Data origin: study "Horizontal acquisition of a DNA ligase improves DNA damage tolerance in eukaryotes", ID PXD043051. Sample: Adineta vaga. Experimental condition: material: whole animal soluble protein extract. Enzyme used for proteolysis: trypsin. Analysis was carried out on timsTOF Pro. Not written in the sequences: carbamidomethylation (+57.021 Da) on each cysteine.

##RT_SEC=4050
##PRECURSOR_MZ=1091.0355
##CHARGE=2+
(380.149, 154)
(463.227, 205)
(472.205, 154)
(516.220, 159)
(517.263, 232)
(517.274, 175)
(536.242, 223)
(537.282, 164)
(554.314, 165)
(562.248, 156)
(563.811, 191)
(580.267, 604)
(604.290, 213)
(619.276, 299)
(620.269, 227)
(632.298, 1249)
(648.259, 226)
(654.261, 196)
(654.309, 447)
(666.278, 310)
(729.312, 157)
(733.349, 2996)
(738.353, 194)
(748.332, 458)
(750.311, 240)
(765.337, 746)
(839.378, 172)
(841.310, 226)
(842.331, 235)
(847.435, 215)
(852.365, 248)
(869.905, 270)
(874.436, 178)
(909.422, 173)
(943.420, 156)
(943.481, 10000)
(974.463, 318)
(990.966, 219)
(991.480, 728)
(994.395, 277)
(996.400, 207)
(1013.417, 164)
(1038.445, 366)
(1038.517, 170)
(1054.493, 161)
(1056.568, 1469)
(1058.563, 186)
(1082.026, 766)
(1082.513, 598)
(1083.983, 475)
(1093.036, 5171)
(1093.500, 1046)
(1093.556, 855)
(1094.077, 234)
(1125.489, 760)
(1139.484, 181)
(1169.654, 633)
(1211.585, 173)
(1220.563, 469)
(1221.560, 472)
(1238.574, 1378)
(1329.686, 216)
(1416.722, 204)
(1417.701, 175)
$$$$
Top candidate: VSYSDGK(fo)SCLLPITDDNIR 25%; or VSYS(fo)DGKSCLLPITDDNIR 5%; or VS(fo)YSDGKSCLLPITDDNIR 5%
The site of the modification is ambiguous.
Assignments, taking the likeliest candidate: y4 at 517.274 | y5 at 632.298 | y6 at 733.349 | b7 at 765.337 | b8 at 852.365 | y8 at 943.481 | b9-H2O at 994.395 | y9 at 1056.568 | parent-H2O^2 at 1082.026 | parent-NH3^2 at 1082.513 | b10 at 1125.489 | y10 at 1169.654 | b11-H2O at 1220.563 | b11-NH3 at 1221.560 | b11 at 1238.574 | y11 at 1329.686 | y12 at 1416.722